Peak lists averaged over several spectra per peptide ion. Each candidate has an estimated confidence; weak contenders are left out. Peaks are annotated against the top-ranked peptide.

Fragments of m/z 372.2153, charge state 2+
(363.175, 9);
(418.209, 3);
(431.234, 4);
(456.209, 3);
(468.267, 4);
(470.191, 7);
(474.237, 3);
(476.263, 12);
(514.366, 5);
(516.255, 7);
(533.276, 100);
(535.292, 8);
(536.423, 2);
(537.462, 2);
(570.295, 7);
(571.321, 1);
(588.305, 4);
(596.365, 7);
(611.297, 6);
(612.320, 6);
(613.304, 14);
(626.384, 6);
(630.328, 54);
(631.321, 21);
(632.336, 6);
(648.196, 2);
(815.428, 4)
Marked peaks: {"363.175": "y3 +GMR", "476.263": "y4 +L", "533.276": "y5 +G", "630.328": "y6 +P", "516.255": "y5-NH3", "613.304": "y6-NH3", "631.321": "y6 13C"}
Assignment: IPGLGMR, probability 0.99
Mods: none | Chemical formula: C32H58N10O8S | Theoretical neutral mass: 742.4160 Da | Residues the ladder does not order: G5-R7

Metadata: Biological source: Zea mays. Fragmentation method: CID.